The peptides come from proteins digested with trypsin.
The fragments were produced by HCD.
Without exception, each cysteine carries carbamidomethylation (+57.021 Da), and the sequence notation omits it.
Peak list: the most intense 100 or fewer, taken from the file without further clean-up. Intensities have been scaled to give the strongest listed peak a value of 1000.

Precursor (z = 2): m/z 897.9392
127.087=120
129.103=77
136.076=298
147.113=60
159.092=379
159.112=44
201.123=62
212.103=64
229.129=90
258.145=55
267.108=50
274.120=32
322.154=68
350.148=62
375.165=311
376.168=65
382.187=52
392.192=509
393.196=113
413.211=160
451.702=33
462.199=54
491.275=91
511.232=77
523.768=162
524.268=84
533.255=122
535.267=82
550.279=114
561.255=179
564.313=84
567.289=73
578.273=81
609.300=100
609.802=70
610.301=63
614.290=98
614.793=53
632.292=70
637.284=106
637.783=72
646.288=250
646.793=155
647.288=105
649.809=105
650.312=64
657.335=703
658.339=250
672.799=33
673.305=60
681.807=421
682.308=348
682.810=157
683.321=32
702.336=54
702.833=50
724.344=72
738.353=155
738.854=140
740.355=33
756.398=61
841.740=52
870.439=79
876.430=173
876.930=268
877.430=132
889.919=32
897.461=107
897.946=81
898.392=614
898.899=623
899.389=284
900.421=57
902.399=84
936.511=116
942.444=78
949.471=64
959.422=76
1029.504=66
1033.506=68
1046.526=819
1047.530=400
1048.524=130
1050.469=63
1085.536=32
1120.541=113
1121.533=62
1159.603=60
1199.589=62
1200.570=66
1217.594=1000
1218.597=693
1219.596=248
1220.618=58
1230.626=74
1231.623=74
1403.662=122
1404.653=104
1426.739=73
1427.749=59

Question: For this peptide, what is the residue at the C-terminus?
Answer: That is lysine (K).

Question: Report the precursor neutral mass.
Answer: The calculation (m/z − 1.00728) × 2 returns 1793.864 Da.

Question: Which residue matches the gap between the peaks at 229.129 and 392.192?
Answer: It works out to 163.063, which fits tyrosine (Y) (residue mass 163.063).

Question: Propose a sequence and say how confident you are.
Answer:
1. (carb)-KGYWPSYNVPFHEK | 0.98

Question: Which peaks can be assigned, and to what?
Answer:
y10	1217.594
y5	657.335
y10 13C	1218.597
b3	392.192
imm W	159.092
b3-NH3	375.165
imm Y	136.076
y5 13C	658.339
y10 13C2	1219.596
b4-NH3	561.255
y3	413.211
y11	1403.662
a4	550.279
b3 13C	393.196
y9	1120.541
y11 13C	1404.653
y10 2+	609.300
b2	229.129
b4	578.273
y7	870.439
y1-H2O	129.103
b8-H2O 2+	511.232
y10 2+ 13C	609.802
y8	1033.506
int. YW-CO	322.154
y10-NH3	1200.570
b3-NH3 13C	376.168
b2-NH3	212.103
y10 2+ 13C2	610.301
int. YW	350.148
y10-H2O	1199.589
y6	756.398
y1	147.113
y2-H2O	258.145
int. PSYN	462.199
y11 2+	702.336
int. PFH	382.187
int. HE	267.108
y11 2+ 13C	702.833
b11-NH3 2+	683.321